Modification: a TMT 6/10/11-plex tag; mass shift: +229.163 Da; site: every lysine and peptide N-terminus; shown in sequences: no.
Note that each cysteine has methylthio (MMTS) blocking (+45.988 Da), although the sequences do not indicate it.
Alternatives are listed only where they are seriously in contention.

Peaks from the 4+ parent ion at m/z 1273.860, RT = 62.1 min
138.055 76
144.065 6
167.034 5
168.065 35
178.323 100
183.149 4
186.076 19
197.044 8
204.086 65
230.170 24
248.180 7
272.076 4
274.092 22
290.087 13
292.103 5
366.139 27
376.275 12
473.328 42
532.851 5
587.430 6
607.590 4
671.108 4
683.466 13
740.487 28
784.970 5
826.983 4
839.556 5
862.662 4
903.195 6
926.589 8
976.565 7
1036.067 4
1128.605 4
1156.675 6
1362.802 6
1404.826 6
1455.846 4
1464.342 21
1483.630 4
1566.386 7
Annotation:
y(1)+: 376.275
y(2)+: 473.328
y(4)+: 683.466
y(5)+: 740.487
y(6)+: 839.556
y(7)+: 926.589
y(9)+: 1156.675
b(1)+: 587.430
b(5)++: 532.851
b(8)+: 1455.846
b(9)++: 784.970
b(10)-NH3++: 826.983
HexNAc fragment oxonium: 138.055
HexNAc fragment oxonium: 144.065
HexNAc-2H2O oxonium: 168.065
HexNAc-H2O oxonium: 186.076
HexNAc oxonium: 204.086
NeuAc-H2O oxonium: 274.092
NeuAc oxonium: 292.103
HexHexNAc oxonium: 366.139
Y1+++: 976.565
Y0++: 1362.802
Y1++: 1464.342
tag ion: 230.170
Peptide: KLHINYNN[+2366.8253]LTESVGPLPK via the M+1 peak
Conf.: very likely
Could also be: none close
Elemental formula: C206[13C]12H355N34[15N]3O99
Calculated monoisotopic mass: 5090.4195 Da
Protein match: Lumican (Lum, P51885)
Measured neutral mass: 5091.411 Da (M+1 peak)

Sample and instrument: Sample origin: Mus musculus. Experimental condition: strain: C57BL/6J; material: quadriceps muscle; extract: TiO2 phosphopeptide enrichment (acetyl-lysine flow-through); sex: female; mixed groups: young, aged, aged + Corylin, pooled reference. The proteins underwent trypsin digestion. MS instrument: Orbitrap Fusion Lumos.